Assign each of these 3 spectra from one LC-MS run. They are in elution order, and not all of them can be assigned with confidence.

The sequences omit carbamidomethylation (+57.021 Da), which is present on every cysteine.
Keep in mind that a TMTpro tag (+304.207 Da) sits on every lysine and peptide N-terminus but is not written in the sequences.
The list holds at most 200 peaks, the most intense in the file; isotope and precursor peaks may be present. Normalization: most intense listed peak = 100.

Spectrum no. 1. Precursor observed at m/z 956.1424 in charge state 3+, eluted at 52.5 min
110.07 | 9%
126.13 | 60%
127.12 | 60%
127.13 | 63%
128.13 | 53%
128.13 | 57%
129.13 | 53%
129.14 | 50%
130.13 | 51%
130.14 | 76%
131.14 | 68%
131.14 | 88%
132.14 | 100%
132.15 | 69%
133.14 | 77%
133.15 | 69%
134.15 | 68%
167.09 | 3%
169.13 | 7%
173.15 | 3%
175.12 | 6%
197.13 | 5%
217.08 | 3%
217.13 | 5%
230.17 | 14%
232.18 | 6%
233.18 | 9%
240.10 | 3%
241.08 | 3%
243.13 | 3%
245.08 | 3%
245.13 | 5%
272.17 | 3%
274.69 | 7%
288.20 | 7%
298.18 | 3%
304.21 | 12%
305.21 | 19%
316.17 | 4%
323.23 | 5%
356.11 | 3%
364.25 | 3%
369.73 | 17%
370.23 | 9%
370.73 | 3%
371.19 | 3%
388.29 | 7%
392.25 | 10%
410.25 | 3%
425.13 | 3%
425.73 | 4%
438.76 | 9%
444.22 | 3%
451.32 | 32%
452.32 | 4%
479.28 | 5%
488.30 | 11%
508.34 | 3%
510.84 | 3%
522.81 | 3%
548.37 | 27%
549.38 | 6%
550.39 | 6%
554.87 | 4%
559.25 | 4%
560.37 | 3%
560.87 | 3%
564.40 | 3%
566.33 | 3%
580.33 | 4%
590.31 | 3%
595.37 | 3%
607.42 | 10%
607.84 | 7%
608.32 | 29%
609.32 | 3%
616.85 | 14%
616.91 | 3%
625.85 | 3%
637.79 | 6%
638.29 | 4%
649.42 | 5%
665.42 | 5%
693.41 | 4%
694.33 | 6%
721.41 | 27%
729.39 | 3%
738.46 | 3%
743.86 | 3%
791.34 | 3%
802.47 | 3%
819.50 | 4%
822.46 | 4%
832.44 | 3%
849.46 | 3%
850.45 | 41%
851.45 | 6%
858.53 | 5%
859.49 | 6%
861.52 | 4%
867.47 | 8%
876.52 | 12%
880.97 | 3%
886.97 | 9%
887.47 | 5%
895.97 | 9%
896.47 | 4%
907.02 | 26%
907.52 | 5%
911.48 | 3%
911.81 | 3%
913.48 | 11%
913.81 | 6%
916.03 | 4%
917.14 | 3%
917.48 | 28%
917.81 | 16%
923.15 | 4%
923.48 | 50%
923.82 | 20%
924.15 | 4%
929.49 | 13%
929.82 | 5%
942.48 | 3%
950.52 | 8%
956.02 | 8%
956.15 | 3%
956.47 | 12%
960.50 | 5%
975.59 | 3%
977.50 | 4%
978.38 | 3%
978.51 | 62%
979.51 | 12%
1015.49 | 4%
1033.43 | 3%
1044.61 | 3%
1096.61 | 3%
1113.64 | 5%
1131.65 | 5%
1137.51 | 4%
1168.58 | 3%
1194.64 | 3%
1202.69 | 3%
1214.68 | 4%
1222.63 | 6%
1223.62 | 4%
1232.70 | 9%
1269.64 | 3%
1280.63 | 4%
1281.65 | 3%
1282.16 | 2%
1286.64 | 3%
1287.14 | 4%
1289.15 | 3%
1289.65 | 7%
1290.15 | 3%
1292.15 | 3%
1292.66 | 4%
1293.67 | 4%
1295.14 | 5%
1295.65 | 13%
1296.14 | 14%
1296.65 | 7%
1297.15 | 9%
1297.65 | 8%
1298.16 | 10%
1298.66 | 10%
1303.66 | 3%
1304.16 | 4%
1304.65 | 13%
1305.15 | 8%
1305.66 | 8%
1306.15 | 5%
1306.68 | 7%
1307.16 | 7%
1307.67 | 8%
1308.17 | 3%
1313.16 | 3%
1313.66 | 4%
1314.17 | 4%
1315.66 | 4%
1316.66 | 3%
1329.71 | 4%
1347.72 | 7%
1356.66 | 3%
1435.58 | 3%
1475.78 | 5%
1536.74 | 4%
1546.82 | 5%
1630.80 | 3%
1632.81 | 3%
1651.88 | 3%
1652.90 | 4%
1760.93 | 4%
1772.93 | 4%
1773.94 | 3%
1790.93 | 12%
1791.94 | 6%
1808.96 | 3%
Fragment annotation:
126.13,reporter ion
127.12,reporter ion
127.13,reporter ion
128.13,reporter ion
128.13,reporter ion
129.13,reporter ion
129.14,reporter ion
130.13,reporter ion
130.14,reporter ion
131.14,reporter ion
131.14,reporter ion
132.14,reporter ion
132.15,reporter ion
133.14,reporter ion
133.15,reporter ion
134.15,reporter ion
217.08,internal-SE
217.13,internal-PF-CO
243.13,internal-EL
245.13,internal-PF
304.21,y2^2+
305.21,cleaved tag
316.17,internal-PFA
364.25,a1
371.19,internal-LEQ
392.25,b1
410.25,y4^2+
438.76,y5^2+
444.22,internal-QPFA
451.32,y1
452.32,y1 isotope
479.28,b2
488.30,y6^2+
522.81,y7-H3PO4^2+
559.25,internal-PFAQD
566.33,y8-H3PO4^2+
580.33,a3
590.31,b3-H2O
607.42,y2
608.32,b3
609.32,b3 isotope
616.85,y9-H3PO4^2+
693.41,a4
721.41,b4
802.47,y4-NH3
819.50,y4
822.46,a5
832.44,b5-H2O
850.45,b5
851.45,b5 isotope
859.49,y5-NH3
876.52,y5
895.97,y14-H3PO4^2+
896.47,y14-H3PO4^2+ isotope
923.48,parent-H3PO4^3+
923.82,parent-H3PO4^3+ isotope
924.15,parent-H3PO4^3+ 2nd isotope
956.15,parent^3+
960.50,b6-H2O
975.59,y6
978.51,b6
979.51,b6 isotope
1044.61,y7-H3PO4
1131.65,y8-H3PO4
1194.64,a8
1222.63,b8
1223.62,b8 isotope
1232.70,y9-H3PO4
1293.67,b9
1347.72,y10-H3PO4
1475.78,y11-H3PO4
1536.74,b11
1546.82,y12-H3PO4
1790.93,y14-H3PO4
1791.94,y14-H3PO4 isotope
Putative peptide: SSELEQPFAQDTSS[Phospho]VGPDRK
P(correct): 80%
Also possible: SSELEQPFAQDTS[Phospho]SVGPDRK (prob. 15%)
Same sequence; the site is what is uncertain.

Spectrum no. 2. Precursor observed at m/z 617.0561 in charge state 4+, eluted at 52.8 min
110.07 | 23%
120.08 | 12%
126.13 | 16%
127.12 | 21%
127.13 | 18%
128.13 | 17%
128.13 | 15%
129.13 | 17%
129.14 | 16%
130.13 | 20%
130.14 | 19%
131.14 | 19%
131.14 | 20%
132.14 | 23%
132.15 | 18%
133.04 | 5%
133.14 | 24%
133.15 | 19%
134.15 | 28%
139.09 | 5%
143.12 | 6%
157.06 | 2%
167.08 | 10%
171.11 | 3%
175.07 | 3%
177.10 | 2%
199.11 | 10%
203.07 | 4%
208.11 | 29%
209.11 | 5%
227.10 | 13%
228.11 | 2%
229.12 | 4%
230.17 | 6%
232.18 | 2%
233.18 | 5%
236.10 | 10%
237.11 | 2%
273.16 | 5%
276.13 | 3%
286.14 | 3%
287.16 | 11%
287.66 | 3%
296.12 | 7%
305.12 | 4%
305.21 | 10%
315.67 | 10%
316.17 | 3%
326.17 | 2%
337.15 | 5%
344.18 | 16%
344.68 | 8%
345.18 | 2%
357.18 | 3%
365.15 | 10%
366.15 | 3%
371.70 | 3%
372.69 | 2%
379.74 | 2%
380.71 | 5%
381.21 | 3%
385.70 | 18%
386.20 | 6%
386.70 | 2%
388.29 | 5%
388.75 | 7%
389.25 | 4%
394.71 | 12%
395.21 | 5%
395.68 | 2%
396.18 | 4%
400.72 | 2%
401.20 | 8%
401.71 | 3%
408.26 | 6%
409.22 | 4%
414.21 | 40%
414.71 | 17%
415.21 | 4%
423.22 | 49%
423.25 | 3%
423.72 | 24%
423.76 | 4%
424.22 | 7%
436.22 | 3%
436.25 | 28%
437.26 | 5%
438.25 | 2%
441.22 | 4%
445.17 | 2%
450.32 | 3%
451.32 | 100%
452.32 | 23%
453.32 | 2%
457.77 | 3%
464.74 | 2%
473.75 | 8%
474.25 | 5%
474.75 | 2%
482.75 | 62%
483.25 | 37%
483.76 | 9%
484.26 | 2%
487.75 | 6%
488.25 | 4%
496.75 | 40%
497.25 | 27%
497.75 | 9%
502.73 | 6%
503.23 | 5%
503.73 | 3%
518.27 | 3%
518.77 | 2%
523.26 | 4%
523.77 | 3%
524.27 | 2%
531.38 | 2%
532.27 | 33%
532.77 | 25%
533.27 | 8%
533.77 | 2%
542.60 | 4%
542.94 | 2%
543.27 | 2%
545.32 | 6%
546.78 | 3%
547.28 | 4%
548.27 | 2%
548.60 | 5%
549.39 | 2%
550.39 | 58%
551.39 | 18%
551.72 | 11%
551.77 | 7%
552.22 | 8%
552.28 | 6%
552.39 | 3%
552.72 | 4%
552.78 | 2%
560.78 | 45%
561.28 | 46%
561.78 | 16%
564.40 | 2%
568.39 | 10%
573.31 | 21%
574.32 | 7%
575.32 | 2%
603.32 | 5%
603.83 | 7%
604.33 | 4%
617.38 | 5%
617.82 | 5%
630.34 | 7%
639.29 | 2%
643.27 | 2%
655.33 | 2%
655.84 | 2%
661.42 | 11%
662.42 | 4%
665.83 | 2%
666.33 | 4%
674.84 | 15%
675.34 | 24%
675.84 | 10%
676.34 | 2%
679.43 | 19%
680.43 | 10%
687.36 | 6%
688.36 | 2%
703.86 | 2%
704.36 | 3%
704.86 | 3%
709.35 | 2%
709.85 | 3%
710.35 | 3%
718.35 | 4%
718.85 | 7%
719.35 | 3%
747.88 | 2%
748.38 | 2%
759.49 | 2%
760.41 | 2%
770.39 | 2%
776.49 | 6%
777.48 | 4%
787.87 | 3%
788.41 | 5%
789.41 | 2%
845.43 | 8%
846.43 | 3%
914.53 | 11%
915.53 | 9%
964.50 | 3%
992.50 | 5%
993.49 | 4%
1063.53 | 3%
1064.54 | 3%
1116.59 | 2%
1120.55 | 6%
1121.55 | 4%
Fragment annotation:
110.07,imm. H
120.08,imm. F
126.13,reporter ion
127.12,reporter ion
127.13,reporter ion
128.13,reporter ion
128.13,reporter ion
129.13,reporter ion
129.14,reporter ion
130.13,reporter ion
130.14,reporter ion
131.14,reporter ion
131.14,reporter ion
132.14,reporter ion
132.15,reporter ion
133.14,reporter ion
133.15,reporter ion
134.15,reporter ion
143.12,internal-GI-CO
157.06,internal-SS-H2O
171.11,internal-GI
175.07,internal-SS
199.11,internal-PE-CO
203.07,internal-DS
227.10,internal-PE
228.11,internal-PE isotope
229.12,internal-ID
276.13,internal-GFA
286.14,internal-GID
287.16,b2^2+
287.66,b2^2+ isotope
305.21,cleaved tag
315.67,b3^2+
316.17,b3^2+ isotope
326.17,internal-PEV
344.18,b4^2+
344.68,b4^2+ isotope
345.18,b4^2+ 2nd isotope
357.18,internal-AGID
379.74,y4-H2O^2+
385.70,b5-H2O^2+
386.20,b5-H2O^2+ isotope
386.70,b5-H2O^2+ 2nd isotope
388.75,y4^2+
389.25,y4^2+ isotope
394.71,b5^2+
395.21,b5^2+ isotope
408.26,a1
414.21,b6-H2O^2+
414.71,b6-H2O^2+ isotope
415.21,b6-H2O^2+ 2nd isotope
423.22,b6^2+
423.25,y5-H3PO4^2+
423.72,b6^2+ isotope
424.22,b6^2+ 2nd isotope
436.25,b1
437.26,b1 isotope
451.32,y1
452.32,y1 isotope
453.32,y1 2nd isotope
487.75,b7-H2O^2+
488.25,b7-H2O^2+ isotope
496.75,b7^2+
497.25,b7^2+ isotope
497.75,b7^2+ 2nd isotope
523.26,b8-H2O^2+
523.77,b8-H2O^2+ isotope
524.27,b8-H2O^2+ 2nd isotope
532.27,b8^2+
532.77,b8^2+ isotope
533.27,b8^2+ 2nd isotope
533.77,b8^2+ 3rd isotope
545.32,a2
550.39,y2
551.39,y2 isotope
551.77,b9-H2O^2+
552.28,b9-H2O^2+ isotope
552.78,b9-H2O^2+ 2nd isotope
560.78,b9^2+
561.28,b9^2+ isotope
561.78,b9^2+ 2nd isotope
573.31,b2
574.32,b2 isotope
575.32,b2 2nd isotope
630.34,b3
661.42,y3-H2O
662.42,y3-H2O isotope
665.83,b11-H2O^2+
674.84,b11^2+
675.34,b11^2+ isotope
675.84,b11^2+ 2nd isotope
676.34,b11^2+ 3rd isotope
679.43,y3
680.43,y3 isotope
687.36,b4
688.36,b4 isotope
709.35,b12-H2O^2+
718.35,b12^2+
718.85,b12^2+ isotope
719.35,b12^2+ 2nd isotope
760.41,a5
770.39,b5-H2O
776.49,y4
777.48,y4 isotope
788.41,b5
789.41,b5 isotope
845.43,b6
846.43,b6 isotope
964.50,a7
992.50,b7
1063.53,b8
1064.54,b8 isotope
1120.55,b9
1121.55,b9 isotope
Putative peptide: MHGGTGFAGIDSSS[Phospho]PEVK
P(correct): 90%
Calculated mass: 2464.1955 Da
Intensity explained: 75%
Order not shown by the fragments: I10-D11, S13-S14

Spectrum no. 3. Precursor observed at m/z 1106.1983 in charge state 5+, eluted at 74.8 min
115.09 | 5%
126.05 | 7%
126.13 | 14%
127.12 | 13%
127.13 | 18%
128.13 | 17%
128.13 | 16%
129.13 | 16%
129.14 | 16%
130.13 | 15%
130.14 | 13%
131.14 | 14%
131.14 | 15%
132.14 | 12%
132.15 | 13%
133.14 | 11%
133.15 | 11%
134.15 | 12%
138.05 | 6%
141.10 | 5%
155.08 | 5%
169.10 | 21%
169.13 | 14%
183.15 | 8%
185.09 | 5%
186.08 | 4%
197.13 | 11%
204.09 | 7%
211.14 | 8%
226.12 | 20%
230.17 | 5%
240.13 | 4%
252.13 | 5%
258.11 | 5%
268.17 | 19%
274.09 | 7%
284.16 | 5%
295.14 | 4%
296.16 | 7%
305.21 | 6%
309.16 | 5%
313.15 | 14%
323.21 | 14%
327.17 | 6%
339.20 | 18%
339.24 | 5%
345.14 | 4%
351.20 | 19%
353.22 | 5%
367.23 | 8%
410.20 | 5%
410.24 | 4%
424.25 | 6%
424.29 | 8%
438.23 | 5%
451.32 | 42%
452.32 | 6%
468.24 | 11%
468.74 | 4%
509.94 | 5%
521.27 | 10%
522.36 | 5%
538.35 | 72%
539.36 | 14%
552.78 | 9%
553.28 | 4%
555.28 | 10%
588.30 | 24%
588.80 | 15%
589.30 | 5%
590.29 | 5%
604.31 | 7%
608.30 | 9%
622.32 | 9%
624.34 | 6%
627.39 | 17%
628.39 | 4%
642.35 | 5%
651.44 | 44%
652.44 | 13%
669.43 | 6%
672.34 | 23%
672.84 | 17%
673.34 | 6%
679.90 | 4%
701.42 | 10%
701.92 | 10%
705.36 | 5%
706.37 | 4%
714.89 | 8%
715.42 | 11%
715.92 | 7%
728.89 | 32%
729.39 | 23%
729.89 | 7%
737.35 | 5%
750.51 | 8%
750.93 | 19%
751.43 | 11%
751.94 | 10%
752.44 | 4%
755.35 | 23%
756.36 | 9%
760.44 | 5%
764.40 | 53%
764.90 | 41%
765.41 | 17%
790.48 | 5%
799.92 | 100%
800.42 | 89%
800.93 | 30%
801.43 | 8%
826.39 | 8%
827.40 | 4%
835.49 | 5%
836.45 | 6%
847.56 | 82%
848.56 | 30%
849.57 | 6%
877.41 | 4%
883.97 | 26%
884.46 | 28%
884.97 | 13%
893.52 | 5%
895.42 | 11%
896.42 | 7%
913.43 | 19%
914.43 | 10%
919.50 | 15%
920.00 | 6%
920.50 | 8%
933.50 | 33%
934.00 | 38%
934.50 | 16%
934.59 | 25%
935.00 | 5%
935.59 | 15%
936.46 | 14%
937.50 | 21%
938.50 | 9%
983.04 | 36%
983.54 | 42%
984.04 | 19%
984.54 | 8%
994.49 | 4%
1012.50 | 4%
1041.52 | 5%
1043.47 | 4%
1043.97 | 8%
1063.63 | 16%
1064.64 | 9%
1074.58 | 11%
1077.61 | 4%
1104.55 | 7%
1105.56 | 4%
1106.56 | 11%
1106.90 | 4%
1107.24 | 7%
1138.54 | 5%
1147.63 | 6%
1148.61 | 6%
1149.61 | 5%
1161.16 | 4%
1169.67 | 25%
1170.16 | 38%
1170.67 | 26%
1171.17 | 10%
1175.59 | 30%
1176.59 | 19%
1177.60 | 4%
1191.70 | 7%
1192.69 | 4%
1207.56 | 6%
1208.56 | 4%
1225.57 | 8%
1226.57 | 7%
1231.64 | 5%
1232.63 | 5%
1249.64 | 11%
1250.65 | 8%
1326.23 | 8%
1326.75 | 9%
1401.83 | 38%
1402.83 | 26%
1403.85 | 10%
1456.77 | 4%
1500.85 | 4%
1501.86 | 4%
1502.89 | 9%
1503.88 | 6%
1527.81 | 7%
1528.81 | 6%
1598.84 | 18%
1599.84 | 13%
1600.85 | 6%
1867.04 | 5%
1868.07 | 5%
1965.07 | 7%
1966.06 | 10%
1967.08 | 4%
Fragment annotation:
126.13,reporter ion
127.12,reporter ion
127.13,reporter ion
128.13,reporter ion
128.13,reporter ion
129.13,reporter ion
129.14,reporter ion
130.13,reporter ion
130.14,reporter ion
131.14,reporter ion
131.14,reporter ion
132.14,reporter ion
132.15,reporter ion
133.14,reporter ion
133.15,reporter ion
134.15,reporter ion
305.21,cleaved tag
451.32,y1
452.32,y1 isotope
538.35,y2
539.36,y2 isotope
651.44,y3
652.44,y3 isotope
750.51,y4
1456.77,b11
Putative peptide: LEDPTEVTPGLSFFNPVCATPNSKILKEM[Oxidation]CDVEQVLSK as its M+1 isotope
P(correct): 50%

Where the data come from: The sample derives from Homo sapiens. Sample details: strain: HEC-50B; material: cells; time: 12 days culture; extract: phosphopeptides (Fe-NTA enrichment); mixed conditions: wild type and MAPK14 knockout, 2D monolayer and 3D spheroid; fraction: 4. The digesting enzyme was trypsin. MS instrument: Orbitrap Exploris 480 | fragmentation: HCD.